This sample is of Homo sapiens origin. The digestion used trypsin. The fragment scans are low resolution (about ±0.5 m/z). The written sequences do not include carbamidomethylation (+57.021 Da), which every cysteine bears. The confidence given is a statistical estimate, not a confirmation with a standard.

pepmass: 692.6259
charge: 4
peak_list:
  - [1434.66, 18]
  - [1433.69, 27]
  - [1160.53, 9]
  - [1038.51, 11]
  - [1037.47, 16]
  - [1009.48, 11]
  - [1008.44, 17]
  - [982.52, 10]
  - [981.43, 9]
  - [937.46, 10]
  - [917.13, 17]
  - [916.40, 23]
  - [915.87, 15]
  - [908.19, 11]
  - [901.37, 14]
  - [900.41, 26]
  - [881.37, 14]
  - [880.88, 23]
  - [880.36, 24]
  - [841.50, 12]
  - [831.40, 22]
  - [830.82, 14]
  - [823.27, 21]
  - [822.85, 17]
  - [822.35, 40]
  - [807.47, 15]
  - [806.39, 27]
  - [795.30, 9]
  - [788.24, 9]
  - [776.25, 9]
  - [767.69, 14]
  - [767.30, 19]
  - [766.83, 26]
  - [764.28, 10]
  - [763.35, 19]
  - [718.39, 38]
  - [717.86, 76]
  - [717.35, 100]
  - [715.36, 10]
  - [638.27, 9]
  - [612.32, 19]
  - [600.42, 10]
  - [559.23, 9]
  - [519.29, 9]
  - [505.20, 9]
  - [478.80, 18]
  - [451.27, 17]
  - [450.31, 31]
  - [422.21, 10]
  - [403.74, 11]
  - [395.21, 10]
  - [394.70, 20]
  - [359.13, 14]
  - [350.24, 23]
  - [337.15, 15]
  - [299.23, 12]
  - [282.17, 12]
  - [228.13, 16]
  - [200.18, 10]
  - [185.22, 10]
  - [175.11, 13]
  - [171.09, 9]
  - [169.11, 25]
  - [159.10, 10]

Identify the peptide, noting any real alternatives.
PAPALPTSAMAVQVPLWHHYLQAIR
Probability correct: 99%

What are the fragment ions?
159.10 is W immonium | 169.11 is b2 | 175.11 is y1 | 337.15 is b4 | 359.13 is y3 | 422.21 is a5 | 450.31 is b5 | 519.29 is a6 or y8^2 | 600.42 is y5 | 612.32 is y9^2 | 717.86 is y11^2 | 763.35 is y6 | 764.28 is y6 isotope | 766.83 is y12^2 | 806.39 is b9 | 807.47 is b9 isotope | 831.40 is y13^2 | 880.36 is y14^2 | 900.41 is y7 | 901.37 is y7 isotope | 916.40 is y15^2 | 937.46 is b10 | 981.43 is y16^2 | 1008.44 is b11 | 1009.48 is b11 isotope | 1037.47 is y8 | 1038.51 is y8 isotope | 1433.69 is y11 | 1434.66 is y11 isotope

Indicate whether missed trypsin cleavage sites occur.
None present.

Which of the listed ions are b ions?
b2, b4, b5, b9, b10 and b11.

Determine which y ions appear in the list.
y1, y3, y5, y6, y7, y8, y9, y11, y12, y13, y14, y15 and y16.

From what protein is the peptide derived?
Protein mab-21-like 4 (MAB21L4, Q08AI8), residues 2 to 26.